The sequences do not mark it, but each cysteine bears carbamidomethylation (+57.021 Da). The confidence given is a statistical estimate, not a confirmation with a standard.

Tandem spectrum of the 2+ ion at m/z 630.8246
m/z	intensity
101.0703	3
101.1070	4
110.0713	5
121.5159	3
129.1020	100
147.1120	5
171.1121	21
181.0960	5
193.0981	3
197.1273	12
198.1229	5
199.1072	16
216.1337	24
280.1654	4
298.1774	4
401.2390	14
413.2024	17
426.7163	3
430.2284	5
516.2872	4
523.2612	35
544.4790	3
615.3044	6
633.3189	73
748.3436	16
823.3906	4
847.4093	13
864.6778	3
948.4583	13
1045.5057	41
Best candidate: SKPTVDPTSNSK
Est. probability: 0.99
Alternative assignments: none
PTMs: none; Elemental formula: C52H89N15O21; Calculated mass: 1259.6357 Da; Bonds covered: 6 of 11; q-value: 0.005; Precursor neutral mass: 1259.635 Da
Fragment matches: y1 (147.1120), y6 (633.3189), y7 (748.3436), y8 (847.4093), y9 (948.4583), y10 (1045.5057), y10²⁺ (523.2612), b2 (216.1337), y1-H2O (129.1020), y6-H2O (615.3044), b2-H2O (198.1229), b2-NH3 (199.1072), internal PTVD (413.2024), Imm-K (101.1070)

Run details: The protease here was trypsin. Data acquired on Q Exactive.